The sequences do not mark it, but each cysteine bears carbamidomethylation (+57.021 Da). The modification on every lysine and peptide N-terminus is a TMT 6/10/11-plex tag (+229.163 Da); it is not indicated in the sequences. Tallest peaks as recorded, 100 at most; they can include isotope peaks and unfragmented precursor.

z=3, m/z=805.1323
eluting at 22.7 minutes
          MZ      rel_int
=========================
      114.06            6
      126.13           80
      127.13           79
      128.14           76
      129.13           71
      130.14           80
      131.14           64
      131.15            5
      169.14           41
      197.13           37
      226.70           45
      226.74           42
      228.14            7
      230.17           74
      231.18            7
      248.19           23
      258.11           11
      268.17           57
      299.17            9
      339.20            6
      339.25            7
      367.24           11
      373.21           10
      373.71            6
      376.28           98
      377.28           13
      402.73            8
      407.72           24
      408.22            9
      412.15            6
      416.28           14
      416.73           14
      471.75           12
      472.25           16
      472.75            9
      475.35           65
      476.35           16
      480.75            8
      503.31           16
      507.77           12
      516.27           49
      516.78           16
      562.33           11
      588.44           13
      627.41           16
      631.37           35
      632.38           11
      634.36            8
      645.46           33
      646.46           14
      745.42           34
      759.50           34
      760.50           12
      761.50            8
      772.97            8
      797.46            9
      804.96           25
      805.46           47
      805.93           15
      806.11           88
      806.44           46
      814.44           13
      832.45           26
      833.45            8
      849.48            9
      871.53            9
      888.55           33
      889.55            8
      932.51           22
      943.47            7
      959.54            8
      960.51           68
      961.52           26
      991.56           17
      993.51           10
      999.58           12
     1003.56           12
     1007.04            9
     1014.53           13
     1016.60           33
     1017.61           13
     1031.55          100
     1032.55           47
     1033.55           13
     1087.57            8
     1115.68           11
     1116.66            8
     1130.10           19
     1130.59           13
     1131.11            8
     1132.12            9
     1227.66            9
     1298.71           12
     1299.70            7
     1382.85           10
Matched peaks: 376.28 y1 +K, 475.35 y2 +V, 588.44 y3 +L, 645.46 y4 +G, 759.50 y5 +N, 888.55 y6 +E, 1016.60 y7 +Q, 1115.68 y8 +V, 1382.85 y11 +PVA, 999.58 y17++, 416.28 b2 +SV, 503.31 b3 +S, 631.37 b4 +Q, 745.42 b5 +N, 832.45 b6 +S, 960.51 b7 +Q, 1031.55 b8 +A, 1227.66 b10 +PV, 1298.71 b11 +A, 871.53 y6-NH3, 814.44 b6-H2O, 943.47 b7-NH3, 1014.53 b8-NH3, 932.51 a7, 1003.56 a8, 169.14 internal PV-CO, 197.13 internal PV, 228.14 internal VQ, 258.11 internal QE, 268.17 internal APV, 299.17 internal AVQ, 339.20 internal APVA, 367.24 internal PVAV, 230.17 whole tag, 126.13 reporter ion, 127.13 reporter ion, 128.14 reporter ion, 129.13 reporter ion, 130.14 reporter ion, 131.14 reporter ion, 131.15 reporter ion, 231.18 whole tag isotope, 377.28 y1 isotope, 476.35 y2 isotope, 632.38 b4 isotope, 646.46 y4 isotope, 760.50 y5 isotope, 761.50 y5 2nd isotope, 833.45 b6 isotope, 889.55 y6 isotope, 961.52 b7 isotope, 1017.61 y7 isotope, 1032.55 b8 isotope, 1033.55 b8 2nd isotope, 1299.70 b11 isotope
Proposed peptide: SVSQNSQAPVAVQENGLVK
Match probability: 99%
Alternative assignments: none in contention
PTMs: only the fixed ones
Formula: C98[13C]8H179N27[15N]2O34
Theoretical neutral mass: 2412.3378 Da
Precursor error: +15.4 ppm
Intensity explained: 70%
Bonds covered: 16 of 18
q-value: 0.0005
Source protein: Malate dehydrogenase [NADP], chloroplastic (At5g58330, Q8H1E2)
Protein positions: 54-72
Order not fixed by the main ion series: S1-V2, P9-V10

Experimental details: Organism(s): Arabidopsis thaliana. Sample details: material: whole seedlings. Peptides were generated by digestion with trypsin. The spectra come from Q Exactive, and fragmentation was by HCD.